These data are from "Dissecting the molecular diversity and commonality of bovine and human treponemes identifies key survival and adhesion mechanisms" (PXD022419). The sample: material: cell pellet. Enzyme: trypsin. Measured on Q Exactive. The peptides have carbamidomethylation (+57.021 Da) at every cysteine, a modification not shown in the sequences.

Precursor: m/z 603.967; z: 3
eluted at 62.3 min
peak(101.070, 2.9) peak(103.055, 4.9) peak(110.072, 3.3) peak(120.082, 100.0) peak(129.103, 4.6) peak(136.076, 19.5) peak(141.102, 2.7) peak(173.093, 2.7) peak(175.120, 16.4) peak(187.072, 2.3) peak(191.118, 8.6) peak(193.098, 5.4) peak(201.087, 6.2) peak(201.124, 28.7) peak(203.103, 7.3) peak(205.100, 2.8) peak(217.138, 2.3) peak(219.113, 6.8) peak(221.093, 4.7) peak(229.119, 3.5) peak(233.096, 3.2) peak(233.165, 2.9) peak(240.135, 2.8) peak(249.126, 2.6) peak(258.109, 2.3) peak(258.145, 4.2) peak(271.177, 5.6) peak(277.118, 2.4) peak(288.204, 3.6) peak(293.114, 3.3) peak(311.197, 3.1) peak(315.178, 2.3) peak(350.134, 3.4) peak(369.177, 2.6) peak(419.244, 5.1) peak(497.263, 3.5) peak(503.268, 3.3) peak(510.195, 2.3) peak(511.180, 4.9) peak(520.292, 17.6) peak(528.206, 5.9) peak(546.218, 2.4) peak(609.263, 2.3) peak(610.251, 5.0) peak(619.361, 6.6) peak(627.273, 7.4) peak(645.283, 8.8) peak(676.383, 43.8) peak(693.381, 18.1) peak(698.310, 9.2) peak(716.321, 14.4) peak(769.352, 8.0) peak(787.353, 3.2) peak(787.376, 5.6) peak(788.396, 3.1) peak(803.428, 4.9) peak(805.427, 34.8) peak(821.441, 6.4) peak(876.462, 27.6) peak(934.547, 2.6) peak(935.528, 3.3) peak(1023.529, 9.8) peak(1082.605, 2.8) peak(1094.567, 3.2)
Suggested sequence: QSEGGSVAAFAEGVTMIR
Probability correct: 0.99
PTMs: none
Elemental formula: C76H124N22O27S
Calculated monoisotopic mass: 1808.8727 Da
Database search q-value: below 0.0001
Source protein: Protein GrpE (grpE, A0A0B7GTD2)
Protein positions: 114-131
Observed mass: 1808.879 Da
Labelled peaks: 101.070 [a(1)] | 120.082 [imm F] | 173.093 [int(AE-CO)] | 175.120 [y(1)] | 187.072 [int(EG)] | 191.118 [int(AF-CO)] | 201.087 [int(AE)] | 201.124 [int(VT)] | 205.100 [int(TM-CO)] | 219.113 [int(AF)] | 233.096 [int(TM)] | 240.135 [int(SVA-H2O)] | 258.109 [int(AEG)] | 258.145 [int(SVA)] | 271.177 [y(2)-NH3] | 288.204 [y(2)] | 419.244 [y(3)] | 503.268 [y(4)-NH3] | 520.292 [y(4)] | 528.206 [b(6)-H2O] | 546.218 [b(6)] | 619.361 [y(5)] | 627.273 [b(7)-H2O] | 645.283 [b(7)] | 676.383 [y(6)] | 698.310 [b(8)-H2O] | 716.321 [b(8)] | 769.352 [b(9)-H2O] | 787.353 [b(9)] | 788.396 [y(7)-NH3] | 805.427 [y(7)] | 876.462 [y(8)] | 1023.529 [y(9)] | 1094.567 [y(10)]